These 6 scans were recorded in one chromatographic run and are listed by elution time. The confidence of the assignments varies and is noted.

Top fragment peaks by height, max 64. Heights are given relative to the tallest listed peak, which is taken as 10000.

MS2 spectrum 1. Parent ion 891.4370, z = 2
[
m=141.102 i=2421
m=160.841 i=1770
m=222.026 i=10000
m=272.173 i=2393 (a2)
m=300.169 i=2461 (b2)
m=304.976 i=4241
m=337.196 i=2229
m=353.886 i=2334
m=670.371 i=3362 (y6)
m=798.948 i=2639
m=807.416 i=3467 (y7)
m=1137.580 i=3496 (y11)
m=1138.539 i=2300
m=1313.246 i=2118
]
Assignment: LWNTESSGVHGSTLHR with an M+1 precursor (confidence 0.90)
Molecular formula: C76H117N25O25

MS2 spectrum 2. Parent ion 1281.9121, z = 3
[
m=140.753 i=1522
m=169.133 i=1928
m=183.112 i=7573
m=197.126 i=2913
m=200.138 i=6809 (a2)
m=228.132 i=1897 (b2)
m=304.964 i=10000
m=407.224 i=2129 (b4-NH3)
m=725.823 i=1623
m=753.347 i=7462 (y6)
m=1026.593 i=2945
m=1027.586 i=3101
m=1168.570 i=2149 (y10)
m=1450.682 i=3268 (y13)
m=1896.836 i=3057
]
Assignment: QVPVMQGAGM(ox)QGASMQGGSQPGGFSPGQSQVTPQDHEK with an M+2 precursor (confidence 0.20) / QVPVMQGAGMQGASM(ox)QGGSQPGGFSPGQSQVTPQDHEK with an M+2 precursor (confidence 0.20) / QVPVM(ox)QGAGMQGASMQGGSQPGGFSPGQSQVTPQDHEK with an M+2 precursor (confidence 0.15)

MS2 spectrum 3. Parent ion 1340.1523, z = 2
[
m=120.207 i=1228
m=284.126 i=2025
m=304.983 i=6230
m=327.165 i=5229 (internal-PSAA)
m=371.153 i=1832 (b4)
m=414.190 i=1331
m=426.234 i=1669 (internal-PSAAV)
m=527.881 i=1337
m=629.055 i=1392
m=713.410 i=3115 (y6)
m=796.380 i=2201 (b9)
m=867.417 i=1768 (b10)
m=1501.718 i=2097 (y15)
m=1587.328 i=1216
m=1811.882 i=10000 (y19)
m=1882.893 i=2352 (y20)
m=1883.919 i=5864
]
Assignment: SPGEPSAAVAPAAAGC(cam)EAASAAAPAALWR with an M+1 precursor (confidence 0.60)

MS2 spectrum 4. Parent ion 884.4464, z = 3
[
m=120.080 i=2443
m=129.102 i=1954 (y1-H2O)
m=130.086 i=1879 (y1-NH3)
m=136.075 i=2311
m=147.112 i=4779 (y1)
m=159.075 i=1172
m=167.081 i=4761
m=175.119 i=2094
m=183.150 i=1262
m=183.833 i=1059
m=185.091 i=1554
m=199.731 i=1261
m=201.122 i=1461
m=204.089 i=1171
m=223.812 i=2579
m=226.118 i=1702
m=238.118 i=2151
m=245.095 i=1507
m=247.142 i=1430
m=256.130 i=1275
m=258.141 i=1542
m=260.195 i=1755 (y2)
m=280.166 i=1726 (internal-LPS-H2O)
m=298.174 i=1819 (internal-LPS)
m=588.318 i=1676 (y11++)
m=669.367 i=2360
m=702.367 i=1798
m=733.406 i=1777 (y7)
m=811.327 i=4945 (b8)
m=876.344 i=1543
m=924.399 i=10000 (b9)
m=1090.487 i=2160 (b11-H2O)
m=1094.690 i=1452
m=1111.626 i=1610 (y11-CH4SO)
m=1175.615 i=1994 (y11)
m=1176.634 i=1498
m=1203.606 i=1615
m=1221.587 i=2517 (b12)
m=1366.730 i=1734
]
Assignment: HSGN(deam)QTGQLPSLPSAPM(ox)VVGDSTILK (confidence 0.75)

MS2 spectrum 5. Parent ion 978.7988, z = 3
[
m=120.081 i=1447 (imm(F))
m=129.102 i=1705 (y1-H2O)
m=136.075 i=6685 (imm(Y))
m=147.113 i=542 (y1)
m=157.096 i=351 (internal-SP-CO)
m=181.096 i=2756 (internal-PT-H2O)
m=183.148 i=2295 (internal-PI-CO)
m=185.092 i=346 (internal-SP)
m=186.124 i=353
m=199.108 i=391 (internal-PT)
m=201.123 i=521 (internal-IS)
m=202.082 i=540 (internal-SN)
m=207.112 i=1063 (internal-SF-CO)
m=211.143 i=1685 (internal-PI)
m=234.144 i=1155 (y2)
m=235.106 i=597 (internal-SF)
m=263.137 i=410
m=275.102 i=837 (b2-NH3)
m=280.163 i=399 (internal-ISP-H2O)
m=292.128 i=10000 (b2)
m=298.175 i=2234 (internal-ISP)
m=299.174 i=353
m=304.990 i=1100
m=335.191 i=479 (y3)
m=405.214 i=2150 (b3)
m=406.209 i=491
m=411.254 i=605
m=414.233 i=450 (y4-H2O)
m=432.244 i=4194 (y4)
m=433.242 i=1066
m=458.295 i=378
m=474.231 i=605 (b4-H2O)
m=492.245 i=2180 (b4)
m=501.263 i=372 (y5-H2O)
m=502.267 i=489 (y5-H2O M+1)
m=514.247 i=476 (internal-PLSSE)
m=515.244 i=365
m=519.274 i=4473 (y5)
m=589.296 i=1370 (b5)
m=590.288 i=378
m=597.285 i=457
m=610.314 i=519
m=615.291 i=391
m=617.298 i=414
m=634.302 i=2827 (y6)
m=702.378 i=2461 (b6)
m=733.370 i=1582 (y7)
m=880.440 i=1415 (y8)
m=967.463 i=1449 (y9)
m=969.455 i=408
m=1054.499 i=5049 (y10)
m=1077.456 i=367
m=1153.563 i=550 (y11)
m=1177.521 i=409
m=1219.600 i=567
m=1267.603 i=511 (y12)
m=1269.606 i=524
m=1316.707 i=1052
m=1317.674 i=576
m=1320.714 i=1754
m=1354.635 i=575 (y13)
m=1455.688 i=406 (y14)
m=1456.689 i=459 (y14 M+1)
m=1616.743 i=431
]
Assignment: YQISPIPLSSETC(cam)TSNVSSFVDSPTSK with an M+3 precursor (confidence 0.99)
Molecular formula: C126H199N31O47S

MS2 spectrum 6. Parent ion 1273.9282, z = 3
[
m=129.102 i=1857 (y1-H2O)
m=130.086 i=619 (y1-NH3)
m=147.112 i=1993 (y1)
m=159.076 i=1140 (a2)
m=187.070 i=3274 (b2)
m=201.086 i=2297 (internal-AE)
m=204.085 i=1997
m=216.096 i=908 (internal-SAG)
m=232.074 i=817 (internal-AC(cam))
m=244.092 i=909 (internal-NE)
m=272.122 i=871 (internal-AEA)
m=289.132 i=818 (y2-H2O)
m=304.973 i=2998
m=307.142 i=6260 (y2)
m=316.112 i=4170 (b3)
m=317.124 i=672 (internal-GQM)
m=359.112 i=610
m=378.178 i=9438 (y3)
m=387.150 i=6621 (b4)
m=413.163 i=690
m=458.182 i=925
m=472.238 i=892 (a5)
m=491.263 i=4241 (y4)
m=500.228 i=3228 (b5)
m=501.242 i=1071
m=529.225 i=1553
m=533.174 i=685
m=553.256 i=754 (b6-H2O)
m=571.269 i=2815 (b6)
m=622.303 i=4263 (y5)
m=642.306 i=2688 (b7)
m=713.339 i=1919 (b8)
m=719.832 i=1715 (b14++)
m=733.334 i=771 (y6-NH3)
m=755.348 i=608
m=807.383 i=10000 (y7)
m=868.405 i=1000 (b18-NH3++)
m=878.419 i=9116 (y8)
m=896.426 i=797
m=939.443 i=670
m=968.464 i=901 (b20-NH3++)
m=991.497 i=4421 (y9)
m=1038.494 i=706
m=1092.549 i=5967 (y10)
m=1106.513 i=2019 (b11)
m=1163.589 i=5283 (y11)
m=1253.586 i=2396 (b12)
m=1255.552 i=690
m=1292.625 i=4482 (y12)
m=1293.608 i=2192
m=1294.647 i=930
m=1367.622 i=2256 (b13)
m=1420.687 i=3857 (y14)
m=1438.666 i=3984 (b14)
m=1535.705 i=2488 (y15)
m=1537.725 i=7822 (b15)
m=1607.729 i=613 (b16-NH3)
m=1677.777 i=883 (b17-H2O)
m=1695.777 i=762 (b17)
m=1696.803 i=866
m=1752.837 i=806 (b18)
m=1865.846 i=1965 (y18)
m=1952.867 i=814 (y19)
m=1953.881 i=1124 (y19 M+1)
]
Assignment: DAEALAAAQQHFNAVSAGLSSNEDGAEATLAGQMIAC(cam)K with an M+2 precursor (confidence 0.99)
Molecular formula: C158H253N47O59S2

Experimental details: The sample was sourced from Mus musculus. Experimental condition: material: male germ cells; fraction: fraction 3. Protein cleavage by trypsin. The spectra come from Q Exactive HF, and fragmentation was by HCD.